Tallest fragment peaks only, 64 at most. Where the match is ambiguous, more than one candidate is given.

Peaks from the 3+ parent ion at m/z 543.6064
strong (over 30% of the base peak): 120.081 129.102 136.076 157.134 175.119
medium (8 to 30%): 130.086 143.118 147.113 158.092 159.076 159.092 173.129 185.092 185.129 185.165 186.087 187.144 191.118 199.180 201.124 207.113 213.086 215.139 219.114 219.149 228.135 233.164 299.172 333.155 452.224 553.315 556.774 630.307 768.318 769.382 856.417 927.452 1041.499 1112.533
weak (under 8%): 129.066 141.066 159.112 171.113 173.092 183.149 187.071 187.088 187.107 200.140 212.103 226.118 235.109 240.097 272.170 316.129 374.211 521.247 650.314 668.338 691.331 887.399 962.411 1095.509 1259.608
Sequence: AINAFANASTN[+0.9840]SYKR (prob. 0.99)
PTMs: deamidation on N11
Explained intensity: 60%
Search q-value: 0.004
Order taken from the database: A1-I2, S12-K14
Annotation: y1 175.12, y4 553.32, y5 668.34, y6 769.38, y7 856.42, y8 927.45, y9 1041.50, y9++ 521.25, y10 1112.53, y10++ 556.77, y11 1259.61, y11++ 630.31, b2 185.13, b3 299.17, y1-NH3 158.09, y10-NH3 1095.51, a2 157.13, int(AS-H2O) 141.07, int(AS) 159.08, int(NA) 186.09, int(AF-CO) 191.12, int(IN-CO) 200.14, int(AF) 219.11, int(IN) 228.14, int(NAF) 333.16, immonium F 120.08, immonium Y 136.08

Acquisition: The digest was prepared with trypsin. The mass spectrometer used was Q Exactive, with HCD as the fragmentation method.